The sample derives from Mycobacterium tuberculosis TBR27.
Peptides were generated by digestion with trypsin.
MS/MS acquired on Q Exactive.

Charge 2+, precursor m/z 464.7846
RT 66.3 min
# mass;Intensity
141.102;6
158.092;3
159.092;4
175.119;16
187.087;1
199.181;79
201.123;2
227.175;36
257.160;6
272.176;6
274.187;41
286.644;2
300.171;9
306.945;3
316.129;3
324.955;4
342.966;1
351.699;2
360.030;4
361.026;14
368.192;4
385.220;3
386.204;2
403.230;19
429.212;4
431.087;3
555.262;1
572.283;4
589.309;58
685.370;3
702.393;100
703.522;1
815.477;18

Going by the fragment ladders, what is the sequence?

Precursor m/z 464.7846 at 2+ works out to 927.555 Da neutral mass.

Here is the y series, read from the C-terminus and starting from water plus a proton (19.018):
y1 175.119: +156.101 = R
y2 274.187: +99.068 = V
y3 403.230: +129.043 = E
y4 589.309: +186.079 = W
y5 702.393: +113.084 = L/I
y6 815.477: +113.084 = L/I
Going from the last y ion to the whole peptide (MH+): 113.08 = L/I

We match the spectrum to LLLWEVR, calculated mass 927.554 Da. The steps do not tell L from I, so the letters chosen there are not shown by the ladders.

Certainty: 99%
What each peak is:
y1-NH3	158.092
immonium W	159.092
y1	175.119
a2	199.181
b2	227.175
y2-NH3	257.160
int. LW-CO	272.176
y2	274.187
y4-NH3^2+	286.644
int. LW	300.171
int. WE	316.129
y5^2+	351.699
y3-H2O	385.220
y3-NH3	386.204
y3	403.230
int. LWE	429.212
y4-NH3	572.283
y4	589.309
y5-NH3	685.370
y5	702.393
y6	815.477